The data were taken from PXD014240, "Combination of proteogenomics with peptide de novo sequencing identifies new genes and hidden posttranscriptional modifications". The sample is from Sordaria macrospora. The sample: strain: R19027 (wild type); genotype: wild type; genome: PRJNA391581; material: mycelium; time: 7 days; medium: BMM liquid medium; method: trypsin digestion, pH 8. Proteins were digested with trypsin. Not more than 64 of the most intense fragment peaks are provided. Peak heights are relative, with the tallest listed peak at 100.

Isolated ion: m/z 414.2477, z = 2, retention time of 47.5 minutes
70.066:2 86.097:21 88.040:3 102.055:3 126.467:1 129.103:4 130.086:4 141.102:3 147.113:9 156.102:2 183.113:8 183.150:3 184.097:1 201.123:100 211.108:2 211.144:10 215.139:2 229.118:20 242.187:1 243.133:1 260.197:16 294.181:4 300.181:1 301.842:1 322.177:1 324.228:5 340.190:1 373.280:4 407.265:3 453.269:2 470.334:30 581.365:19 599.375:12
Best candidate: DLEPLLK (very strong, 99%)
PTMs: none
Molecular formula: C38H66N8O12
Theoretical neutral mass: 826.4800 Da
Bond coverage: 5 of 6
Protein's organism: Sordaria macrospora
Order not shown by the fragments: D1-L2
Peak assignments:
imm P	70.066
imm L/I	86.097
a1	88.040
imm E	102.055
y1-H2O	129.103
y1-NH3	130.086
y1	147.113
internal-PL-CO	183.150
a2	201.123
b2-H2O	211.108
internal-PL	211.144
internal-LE-CO	215.139
b2	229.118
y2-H2O	242.187
internal-LE	243.133
y2	260.197
internal-LEP-H2O	322.177
internal-PLL	324.228
internal-LEP	340.190
y3	373.280
internal-LEPL	453.269
y4	470.334
y5-H2O	581.365
y5	599.375